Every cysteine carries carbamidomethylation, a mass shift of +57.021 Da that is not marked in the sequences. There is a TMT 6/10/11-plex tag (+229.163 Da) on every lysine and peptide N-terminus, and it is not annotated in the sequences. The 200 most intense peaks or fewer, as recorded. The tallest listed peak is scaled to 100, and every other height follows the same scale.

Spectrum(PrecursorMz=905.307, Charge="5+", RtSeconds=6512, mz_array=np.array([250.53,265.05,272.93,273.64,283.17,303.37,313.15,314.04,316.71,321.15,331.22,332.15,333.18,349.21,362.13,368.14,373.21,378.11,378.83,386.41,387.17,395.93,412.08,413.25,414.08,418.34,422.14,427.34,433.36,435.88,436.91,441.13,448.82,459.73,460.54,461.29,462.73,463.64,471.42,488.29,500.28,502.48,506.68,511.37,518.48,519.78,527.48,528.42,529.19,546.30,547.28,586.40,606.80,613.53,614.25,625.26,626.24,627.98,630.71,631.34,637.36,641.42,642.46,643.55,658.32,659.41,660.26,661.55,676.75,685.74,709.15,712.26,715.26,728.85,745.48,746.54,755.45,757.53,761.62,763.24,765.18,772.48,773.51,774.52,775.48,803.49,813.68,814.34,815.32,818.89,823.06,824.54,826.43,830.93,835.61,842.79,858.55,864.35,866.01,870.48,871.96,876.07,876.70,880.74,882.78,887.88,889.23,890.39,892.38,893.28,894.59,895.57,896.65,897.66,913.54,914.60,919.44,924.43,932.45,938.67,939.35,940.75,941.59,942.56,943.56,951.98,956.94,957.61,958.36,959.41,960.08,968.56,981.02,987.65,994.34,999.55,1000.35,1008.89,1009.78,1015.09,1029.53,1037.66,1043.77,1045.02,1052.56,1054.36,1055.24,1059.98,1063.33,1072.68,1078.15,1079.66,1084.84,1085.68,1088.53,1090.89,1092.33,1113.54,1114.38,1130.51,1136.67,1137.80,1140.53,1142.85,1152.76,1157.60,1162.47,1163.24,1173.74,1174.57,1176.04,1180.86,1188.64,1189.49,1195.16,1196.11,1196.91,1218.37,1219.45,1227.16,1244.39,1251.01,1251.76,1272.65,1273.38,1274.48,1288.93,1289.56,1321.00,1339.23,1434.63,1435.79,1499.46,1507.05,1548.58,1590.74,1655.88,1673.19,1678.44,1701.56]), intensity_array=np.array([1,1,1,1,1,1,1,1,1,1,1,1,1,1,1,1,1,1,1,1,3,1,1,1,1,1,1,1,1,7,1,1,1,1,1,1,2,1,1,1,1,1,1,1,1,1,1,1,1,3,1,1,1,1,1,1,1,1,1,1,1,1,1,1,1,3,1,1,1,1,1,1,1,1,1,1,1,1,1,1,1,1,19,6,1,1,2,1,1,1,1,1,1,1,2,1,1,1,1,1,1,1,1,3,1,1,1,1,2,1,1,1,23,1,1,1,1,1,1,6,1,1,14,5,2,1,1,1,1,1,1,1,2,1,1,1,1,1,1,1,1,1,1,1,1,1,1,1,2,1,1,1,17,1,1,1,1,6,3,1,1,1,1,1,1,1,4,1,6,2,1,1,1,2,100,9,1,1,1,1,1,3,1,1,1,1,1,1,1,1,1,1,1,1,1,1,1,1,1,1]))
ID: TQSLNPAPFSPLTAQQM(+15.99)KPEKPSTLQRPQETVIR [strong, 90%]
Calculated monoisotopic mass: 4521.4986 Da; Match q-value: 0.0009; Protein: Afadin (AFDN, P55196); Precursor neutral mass: 4521.499 Da
Annotated peaks: 435.88: b6++ | 546.30: b3 | 547.28: b3 isotope | 659.41: b4 | 660.26: b4 isotope | 773.51: b5 | 774.52: b5 isotope | 941.59: b7 | 942.56: b7 isotope | 1113.54: y25+++ | 1162.47: y26+++ | 1195.16: y27+++ | 1251.01: y29+++

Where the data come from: The analysed material came from Homo sapiens. Peptides were generated by digestion with trypsin. Acquisition details: instrument Orbitrap Fusion, fragmentation CID. Fragments were measured at unit resolution, so match them within 0.5 m/z.